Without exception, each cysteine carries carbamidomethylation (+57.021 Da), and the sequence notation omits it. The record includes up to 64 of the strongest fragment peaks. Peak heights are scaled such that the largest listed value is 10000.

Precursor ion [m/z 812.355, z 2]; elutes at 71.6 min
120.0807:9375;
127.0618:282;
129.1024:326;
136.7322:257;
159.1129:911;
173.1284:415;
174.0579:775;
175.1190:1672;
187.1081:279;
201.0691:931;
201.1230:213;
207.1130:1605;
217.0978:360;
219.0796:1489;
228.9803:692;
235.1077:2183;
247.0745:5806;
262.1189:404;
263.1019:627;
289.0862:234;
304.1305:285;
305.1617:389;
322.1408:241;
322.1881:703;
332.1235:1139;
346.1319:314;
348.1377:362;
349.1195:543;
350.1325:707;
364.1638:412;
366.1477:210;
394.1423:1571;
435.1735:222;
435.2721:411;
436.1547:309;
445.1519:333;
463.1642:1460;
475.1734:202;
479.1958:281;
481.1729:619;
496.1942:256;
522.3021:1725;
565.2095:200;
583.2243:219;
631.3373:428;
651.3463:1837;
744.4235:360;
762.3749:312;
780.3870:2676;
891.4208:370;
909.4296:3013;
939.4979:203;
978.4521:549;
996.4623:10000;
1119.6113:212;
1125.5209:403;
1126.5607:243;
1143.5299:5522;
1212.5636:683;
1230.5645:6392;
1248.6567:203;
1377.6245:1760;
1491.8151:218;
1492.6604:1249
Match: MDFSFSEEESLFR (very high)
Formula: C72H102N16O25S
Theoretical neutral mass: 1622.6923 Da
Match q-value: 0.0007
Order not fixed by the main ion series: none
Annotated peaks:
120.0807:9375 (imm(F));
127.0618:282 (unknown);
129.1024:326 (unknown);
136.7322:257 (unknown);
159.1129:911 (unknown);
173.1284:415 (int SL-CO);
174.0579:775 (unknown);
175.1190:1672 (y1);
187.1081:279 (unknown);
201.0691:931 (unknown);
201.1230:213 (int SL);
207.1130:1605 (int FS-CO);
217.0978:360 (int FS-H2O);
219.0796:1489 (a2);
228.9803:692 (unknown);
235.1077:2183 (int FS);
247.0745:5806 (b2);
262.1189:404 (unknown);
263.1019:627 (int DF);
289.0862:234 (unknown);
304.1305:285 (int SFS-H2O);
305.1617:389 (y2-NH3);
322.1408:241 (int SFS);
322.1881:703 (y2);
332.1235:1139 (int DFS-H2O);
346.1319:314 (unknown);
348.1377:362 (unknown);
349.1195:543 (unknown);
350.1325:707 (int DFS);
364.1638:412 (unknown);
366.1477:210 (a3);
394.1423:1571 (b3);
435.1735:222 (unknown);
435.2721:411 (y3);
436.1547:309 (unknown);
445.1519:333 (unknown);
463.1642:1460 (b4-H2O);
475.1734:202 (unknown);
479.1958:281 (unknown);
481.1729:619 (b4);
496.1942:256 (unknown);
522.3021:1725 (y4);
565.2095:200 (unknown);
583.2243:219 (unknown);
631.3373:428 (unknown);
651.3463:1837 (y5);
744.4235:360 (unknown);
762.3749:312 (y6-H2O);
780.3870:2676 (y6);
891.4208:370 (y7-H2O);
909.4296:3013 (y7);
939.4979:203 (unknown);
978.4521:549 (y8-H2O);
996.4623:10000 (y8);
1119.6113:212 (unknown);
1125.5209:403 (y9-H2O);
1126.5607:243 (unknown);
1143.5299:5522 (y9);
1212.5636:683 (unknown);
1230.5645:6392 (y10);
1248.6567:203 (unknown);
1377.6245:1760 (y11);
1491.8151:218 (unknown);
1492.6604:1249 (y12)

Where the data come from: Conditions of this sample: organism: Metallosphaera javensis and Candidatus Micrarchaeota ARM-1; material: whole cells; treatment: co-culture with symbiont ARM-1. Enzyme used for proteolysis: trypsin. For these measurements the instrument was Orbitrap Exploris 480 and fragmentation was done by HCD.